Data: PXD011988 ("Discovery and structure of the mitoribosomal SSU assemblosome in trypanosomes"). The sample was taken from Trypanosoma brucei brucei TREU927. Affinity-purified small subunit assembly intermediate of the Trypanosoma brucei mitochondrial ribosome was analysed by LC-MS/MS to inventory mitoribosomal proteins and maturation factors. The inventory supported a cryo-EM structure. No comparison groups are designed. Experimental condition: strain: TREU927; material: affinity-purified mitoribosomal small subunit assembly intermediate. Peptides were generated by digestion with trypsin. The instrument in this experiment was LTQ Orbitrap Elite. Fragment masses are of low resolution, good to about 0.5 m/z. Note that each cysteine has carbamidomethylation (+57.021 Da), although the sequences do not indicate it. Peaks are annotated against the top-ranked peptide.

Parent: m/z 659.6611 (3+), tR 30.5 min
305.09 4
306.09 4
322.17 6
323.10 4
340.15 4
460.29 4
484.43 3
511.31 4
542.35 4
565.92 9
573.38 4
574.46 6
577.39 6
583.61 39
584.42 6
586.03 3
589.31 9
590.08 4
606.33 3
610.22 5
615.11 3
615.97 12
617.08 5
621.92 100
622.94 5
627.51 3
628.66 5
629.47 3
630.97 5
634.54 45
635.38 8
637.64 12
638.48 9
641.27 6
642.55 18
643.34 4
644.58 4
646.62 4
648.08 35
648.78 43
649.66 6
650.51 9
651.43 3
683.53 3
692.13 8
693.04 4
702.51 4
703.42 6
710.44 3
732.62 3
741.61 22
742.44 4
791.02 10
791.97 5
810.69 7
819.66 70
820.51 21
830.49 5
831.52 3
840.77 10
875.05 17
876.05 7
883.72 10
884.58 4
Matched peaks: 460.29 -> y3+, 573.38 -> y4+, 702.51 -> y5+, 830.49 -> y6+, 634.54 -> y9++, 741.61 -> y11++, 791.02 -> y12++, 819.66 -> y13++, 883.72 -> y14++, 589.31 -> y14+++, 621.92 -> y15+++, 340.15 -> b3+, 710.44 -> b7+, 831.52 -> y6+ isotope
Assignment: NPQGVVDHYHQELVWR (0.99)
Calculated monoisotopic mass: 1975.9653 Da
Mass error: -1.9 ppm
Share of listed intensity explained: 42%
Bonds covered: 10 of 15
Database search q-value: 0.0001
Measured neutral mass: 1975.961 Da
Order not shown by the fragments: V6-D7, H8-H10, V14-R16